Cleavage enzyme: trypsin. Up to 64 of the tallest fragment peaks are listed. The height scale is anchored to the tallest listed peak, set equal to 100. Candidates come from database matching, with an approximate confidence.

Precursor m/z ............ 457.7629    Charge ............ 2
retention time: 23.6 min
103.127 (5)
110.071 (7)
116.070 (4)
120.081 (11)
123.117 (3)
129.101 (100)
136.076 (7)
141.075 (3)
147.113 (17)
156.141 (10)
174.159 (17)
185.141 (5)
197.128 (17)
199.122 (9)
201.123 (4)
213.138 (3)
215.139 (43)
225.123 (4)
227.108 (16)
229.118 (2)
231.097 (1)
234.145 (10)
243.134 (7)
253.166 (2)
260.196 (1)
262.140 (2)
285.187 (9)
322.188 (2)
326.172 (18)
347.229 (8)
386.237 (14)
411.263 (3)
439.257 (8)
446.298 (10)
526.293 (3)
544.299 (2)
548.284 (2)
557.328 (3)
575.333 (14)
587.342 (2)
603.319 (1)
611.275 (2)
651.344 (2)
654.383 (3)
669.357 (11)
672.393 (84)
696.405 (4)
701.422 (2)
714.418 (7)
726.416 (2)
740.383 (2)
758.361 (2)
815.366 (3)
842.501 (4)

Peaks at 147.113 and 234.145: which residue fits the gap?
Peak-to-peak difference 87.032; matches serine (S), residue mass 87.032.

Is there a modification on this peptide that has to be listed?
Nope.

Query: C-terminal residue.
It is lysine (K).

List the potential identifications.
ELPEVLSK - 0.99

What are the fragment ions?
129.101,y1-H2O
147.113,y1
215.139,a2
225.123,b2-H2O
234.145,y2
243.134,b2
326.172,internal PEV
347.229,y3
439.257,internal LPEV
446.298,y4
557.328,y5-H2O
654.383,y6-H2O
672.393,y6

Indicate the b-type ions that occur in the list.
b2.

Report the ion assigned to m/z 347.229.
m/z 347.229 represents y3, namely the last 3 residues (LSK), charge 1+.